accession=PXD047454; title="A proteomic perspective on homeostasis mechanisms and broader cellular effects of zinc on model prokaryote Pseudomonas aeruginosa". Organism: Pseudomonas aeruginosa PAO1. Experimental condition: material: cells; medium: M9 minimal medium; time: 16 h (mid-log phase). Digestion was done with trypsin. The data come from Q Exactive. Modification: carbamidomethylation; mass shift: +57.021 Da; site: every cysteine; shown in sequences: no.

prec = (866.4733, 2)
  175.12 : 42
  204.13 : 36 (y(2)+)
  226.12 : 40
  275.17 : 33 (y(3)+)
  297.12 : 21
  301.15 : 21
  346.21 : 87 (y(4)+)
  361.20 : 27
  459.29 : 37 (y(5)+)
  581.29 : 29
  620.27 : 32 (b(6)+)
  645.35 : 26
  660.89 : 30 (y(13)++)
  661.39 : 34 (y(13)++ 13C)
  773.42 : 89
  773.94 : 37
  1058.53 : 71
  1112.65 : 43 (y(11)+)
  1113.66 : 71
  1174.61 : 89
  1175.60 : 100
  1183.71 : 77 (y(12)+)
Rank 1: ADPQHAGELLQLLAAGK
Chance of being right: 0.90
Theoretical neutral mass: 1730.9315 Da
Mass error: +0.3 ppm
Explained intensity: 38%
Backbone bonds with an ion: 7 of 16
Source protein: Methyl-accepting chemotaxis protein TlpQ (tlpQ, Q9I0I4)
Species: Pseudomonas aeruginosa
Measured neutral mass: 1730.932 Da
Order not fixed by the main ion series: A1-Q4, G7-L12, G16-K17